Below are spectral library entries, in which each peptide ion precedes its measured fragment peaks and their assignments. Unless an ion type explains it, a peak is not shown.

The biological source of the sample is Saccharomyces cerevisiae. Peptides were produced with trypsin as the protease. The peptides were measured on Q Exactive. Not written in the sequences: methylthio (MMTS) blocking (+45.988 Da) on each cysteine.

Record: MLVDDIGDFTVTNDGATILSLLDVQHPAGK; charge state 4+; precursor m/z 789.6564
<mz>217.136</mz><i>999</i> = a2
<mz>229.117</mz><i>74</i> = internal DI
<mz>245.131</mz><i>544</i> = b2
<mz>330.130</mz><i>113</i> = internal VDD
<mz>344.198</mz><i>122</i> = b3
<mz>372.223</mz><i>745</i> = y4
<mz>509.282</mz><i>260</i> = y5
<mz>574.253</mz><i>119</i> = b5
<mz>659.339</mz><i>282</i> = a6
<mz>687.329</mz><i>113</i> = b6
<mz>736.404</mz><i>304</i> = y7
<mz>851.433</mz><i>566</i> = y8
<mz>859.387</mz><i>402</i> = b8
<mz>964.507</mz><i>509</i> = y9
<mz>975.523</mz><i>109</i> = y19++
<mz>1077.599</mz><i>298</i> = y10
<mz>1089.489</mz><i>231</i> = b10-H2O
<mz>1164.626</mz><i>716</i> = y11
<mz>1277.721</mz><i>847</i> = y12
<mz>1491.860</mz><i>99</i> = y14
<mz>1492.852</mz><i>120</i> = y14 13C
Estimated confidence: 99%

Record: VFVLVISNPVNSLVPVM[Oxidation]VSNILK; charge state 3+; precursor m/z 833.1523
<mz>185.164</mz><i>99</i> = internal VL-CO
<mz>187.143</mz><i>48</i> = y3++
<mz>197.128</mz><i>167</i> = internal PV
<mz>201.123</mz><i>43</i> = internal IS
<mz>202.081</mz><i>43</i> = internal SN
<mz>213.159</mz><i>145</i> = internal VL
<mz>219.148</mz><i>236</i> = a2
<mz>247.143</mz><i>491</i> = b2
<mz>260.196</mz><i>54</i> = y2
<mz>297.155</mz><i>46</i> = internal ISN-H2O
<mz>311.170</mz><i>143</i> = internal NPV
<mz>312.227</mz><i>85</i> = internal VLV
<mz>315.164</mz><i>112</i> = internal ISN
<mz>344.164</mz><i>106</i> = internal PVM[Oxidation]
<mz>346.211</mz><i>417</i> = b3
<mz>360.227</mz><i>54</i> = internal FVL
<mz>398.201</mz><i>108</i> = internal SNPV
<mz>459.295</mz><i>416</i> = b4
<mz>508.790</mz><i>266</i> = y9++
<mz>511.285</mz><i>93</i> = internal PVNSL
<mz>558.367</mz><i>250</i> = b5
<mz>574.350</mz><i>98</i> = y5
<mz>610.352</mz><i>51</i> = internal PVNSLV
<mz>644.308</mz><i>55</i> = internal PVM[Oxidation]VSN
<mz>671.447</mz><i>125</i> = b6
<mz>673.426</mz><i>48</i> = y6
<mz>756.459</mz><i>97</i> = y7-CH4SO
<mz>820.453</mz><i>138</i> = y7
<mz>870.473</mz><i>42</i> = y16++
<mz>872.515</mz><i>45</i> = b8
<mz>952.578</mz><i>642</i> = y9-CH4SO
<mz>1016.577</mz><i>999</i> = y9
<mz>1051.652</mz><i>89</i> = y10-CH4SO
<mz>1115.642</mz><i>185</i> = y10
<mz>1252.699</mz><i>45</i> = b12-NH3
<mz>1269.719</mz><i>120</i> = b12
<mz>1365.805</mz><i>46</i> = y13-CH4SO
<mz>1429.804</mz><i>45</i> = y13
<mz>1430.800</mz><i>46</i> = y13 13C
Estimated confidence: 99%

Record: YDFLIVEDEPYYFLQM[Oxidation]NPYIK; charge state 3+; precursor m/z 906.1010
<mz>199.180</mz><i>74</i> = internal LI-CO
<mz>213.159</mz><i>115</i> = internal IV
<mz>227.174</mz><i>77</i> = internal LI
<mz>229.118</mz><i>114</i> = internal VE
<mz>233.127</mz><i>343</i> = internal PY-CO
<mz>233.163</mz><i>191</i> = internal FL-CO
<mz>245.077</mz><i>95</i> = internal ED
<mz>251.102</mz><i>78</i> = a2
<mz>260.196</mz><i>122</i> = y2
<mz>261.124</mz><i>443</i> = internal PY
<mz>261.159</mz><i>293</i> = internal FL
<mz>279.096</mz><i>634</i> = b2
<mz>374.242</mz><i>129</i> = internal FLI
<mz>376.185</mz><i>219</i> = internal DFL
<mz>423.261</mz><i>80</i> = y3
<mz>424.184</mz><i>212</i> = internal PYY
<mz>426.164</mz><i>999</i> = b3
<mz>489.266</mz><i>203</i> = internal DFLI
<mz>511.256</mz><i>130</i> = a4
<mz>520.311</mz><i>775</i> = y4
<mz>539.247</mz><i>469</i> = b4
<mz>571.252</mz><i>78</i> = internal PYYF
<mz>617.322</mz><i>83</i> = y5-NH3
<mz>634.351</mz><i>230</i> = y5
<mz>652.331</mz><i>303</i> = b5
<mz>751.398</mz><i>109</i> = b6
<mz>781.389</mz><i>497</i> = y6
<mz>845.449</mz><i>234</i> = y7-CH4SO
<mz>892.429</mz><i>195</i> = y7-NH3
<mz>909.448</mz><i>442</i> = y7
<mz>958.529</mz><i>270</i> = y8-CH4SO
<mz>1022.531</mz><i>428</i> = y8
<mz>1105.600</mz><i>359</i> = y9-CH4SO
<mz>1169.601</mz><i>443</i> = y9
<mz>1332.662</mz><i>321</i> = y10
<mz>1592.771</mz><i>248</i> = y12
Estimated confidence: 99%

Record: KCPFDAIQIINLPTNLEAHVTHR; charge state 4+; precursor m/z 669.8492
<mz>185.128</mz><i>107</i> = internal AI
<mz>199.180</mz><i>144</i> = internal II-CO
<mz>200.139</mz><i>223</i> = internal IN-CO
<mz>201.123</mz><i>151</i> = internal VT
<mz>227.175</mz><i>92</i> = internal II
<mz>228.134</mz><i>293</i> = internal IN
<mz>242.149</mz><i>100</i> = internal IQ
<mz>295.142</mz><i>180</i> = internal PTN-H2O
<mz>313.150</mz><i>108</i> = internal PTN
<mz>341.220</mz><i>140</i> = internal IIN
<mz>360.154</mz><i>77</i> = internal PFD
<mz>413.227</mz><i>253</i> = y3
<mz>431.192</mz><i>128</i> = internal PFDA
<mz>512.293</mz><i>174</i> = y4
<mz>544.276</mz><i>79</i> = internal PFDAI
<mz>589.304</mz><i>102</i> = y10++
<mz>629.329</mz><i>93</i> = y11-NH3++
<mz>637.242</mz><i>93</i> = b5
<mz>637.833</mz><i>999</i> = y11++
<mz>649.351</mz><i>211</i> = y5
<mz>672.338</mz><i>82</i> = internal PFDAIQ
<mz>694.380</mz><i>152</i> = y12++
<mz>708.284</mz><i>342</i> = b6
<mz>720.389</mz><i>288</i> = y6
<mz>751.395</mz><i>154</i> = y13++
<mz>807.940</mz><i>85</i> = y14++
<mz>821.363</mz><i>236</i> = b7
<mz>849.435</mz><i>304</i> = y7
<mz>932.410</mz><i>77</i> = b8-NH3
<mz>949.426</mz><i>531</i> = b8
<mz>962.518</mz><i>157</i> = y8
<mz>1062.508</mz><i>371</i> = b9
<mz>1076.555</mz><i>109</i> = y9
<mz>1177.601</mz><i>123</i> = y10
<mz>1274.661</mz><i>495</i> = y11
Estimated confidence: 99%